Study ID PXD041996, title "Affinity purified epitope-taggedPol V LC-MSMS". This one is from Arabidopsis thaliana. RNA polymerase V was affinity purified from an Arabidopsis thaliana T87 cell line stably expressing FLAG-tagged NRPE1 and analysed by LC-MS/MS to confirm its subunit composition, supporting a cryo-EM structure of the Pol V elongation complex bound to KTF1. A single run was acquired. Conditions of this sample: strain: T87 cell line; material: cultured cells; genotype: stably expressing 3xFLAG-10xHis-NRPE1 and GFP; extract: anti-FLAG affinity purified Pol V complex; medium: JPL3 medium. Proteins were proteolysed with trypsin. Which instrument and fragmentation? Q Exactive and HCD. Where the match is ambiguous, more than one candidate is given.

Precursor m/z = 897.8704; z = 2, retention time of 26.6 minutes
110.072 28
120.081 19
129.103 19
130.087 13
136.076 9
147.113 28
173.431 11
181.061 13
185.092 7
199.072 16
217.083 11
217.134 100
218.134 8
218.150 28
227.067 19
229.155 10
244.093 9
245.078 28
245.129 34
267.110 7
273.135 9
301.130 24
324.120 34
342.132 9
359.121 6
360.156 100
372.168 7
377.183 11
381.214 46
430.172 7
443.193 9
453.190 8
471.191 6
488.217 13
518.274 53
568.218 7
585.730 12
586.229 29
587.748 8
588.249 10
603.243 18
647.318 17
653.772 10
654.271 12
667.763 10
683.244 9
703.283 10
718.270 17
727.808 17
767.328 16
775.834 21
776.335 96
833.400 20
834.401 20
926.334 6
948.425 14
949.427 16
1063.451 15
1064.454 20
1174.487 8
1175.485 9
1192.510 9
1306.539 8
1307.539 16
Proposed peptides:
- EDPFDQDDWEHYAK [99%]
Formula: C80H103N19O29 | Error: +5.2 ppm | Measured neutral mass: 1793.726 Da | Peptide ends: one end was not made by the enzyme | Order not shown by the fragments: E1-D2, D5-Q6
Fragment assignments:
- int(DPF), 360.156
- y4, 518.274
- y3, 381.214
- b3-H2O, 324.120
- y1, 147.113
- b2, 245.078
- y2, 218.150
- Imm-H, 110.072
- y12++, 775.834
- y6 isotope, 834.401
- y6, 833.400
- Imm-F, 120.081
- b2-H2O, 227.067
- y1-H2O, 129.103
- int(PFDQD), 603.243
- y5, 647.318
- int(PFDQDD), 718.270
- y7 isotope, 949.427
- y12-NH3++, 767.328
- y8, 1063.451
- y7, 948.425
- y1-NH3, 130.087
- int(PFDQ), 488.217
- y10++ isotope, 654.271
- a2, 217.083
- y9-NH3++ isotope, 588.249
- y10++, 653.772
- Imm-Y, 136.076
- b3, 342.132
- y9-NH3 isotope, 1175.485
- y9-NH3++, 587.748
- y10, 1306.539
- int(WEH), 453.190
- y9-NH3, 1174.487
- int(HYA), 372.168
- int(EHY), 430.172
- int(DWEH), 568.218
- b4-H2O, 471.191
- int(DQD), 359.121